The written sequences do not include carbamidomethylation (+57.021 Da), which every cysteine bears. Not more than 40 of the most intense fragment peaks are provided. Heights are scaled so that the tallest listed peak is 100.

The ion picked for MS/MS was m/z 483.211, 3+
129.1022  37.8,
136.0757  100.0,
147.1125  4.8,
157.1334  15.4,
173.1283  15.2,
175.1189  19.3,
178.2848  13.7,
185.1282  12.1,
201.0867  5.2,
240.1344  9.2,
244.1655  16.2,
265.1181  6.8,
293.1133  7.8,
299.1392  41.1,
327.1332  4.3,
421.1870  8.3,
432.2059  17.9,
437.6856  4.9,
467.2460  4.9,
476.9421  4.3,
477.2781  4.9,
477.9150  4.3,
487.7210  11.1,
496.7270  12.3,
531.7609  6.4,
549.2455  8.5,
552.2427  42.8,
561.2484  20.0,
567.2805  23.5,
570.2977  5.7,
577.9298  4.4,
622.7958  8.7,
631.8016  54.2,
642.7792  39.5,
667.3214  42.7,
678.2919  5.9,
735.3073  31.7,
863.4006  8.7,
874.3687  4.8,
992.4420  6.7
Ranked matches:
#1 YYEEKGEQMDR - 0.99
PTMs: none | Chemical formula: C61H90N16O23S | Calculated mass: 1446.6085 Da | Cleavages seen: 9 of 10 | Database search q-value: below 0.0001 | Precursor neutral mass: 1446.611 Da
Peak labels: 175.12 = y1 | 421.19 = y3 | 549.25 = y4 | 678.29 = y5 | 735.31 = y6 | 863.40 = y7 | 432.21 = y7^2+ | 992.44 = y8 | 496.73 = y8^2+ | 561.25 = y9^2+ | 642.78 = y10^2+ | 327.13 = b2 | 487.72 = y8-H2O^2+ | 552.24 = y9-H2O^2+ | 299.14 = a2 | 265.12 = internal-YE-CO | 293.11 = internal-YE | 136.08 = imm Y

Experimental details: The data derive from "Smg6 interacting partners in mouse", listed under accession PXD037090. The sample is from Mus musculus. Sample conditions: material: chromatoid body from testis; genotype: Smg6 germ-cell conditional knockout (Ngn3-Cre); extract: DDX4 immunoprecipitation (chromatoid body isolation). Proteins were digested with trypsin. Instrument: LTQ Orbitrap Elite; fragmentation: HCD.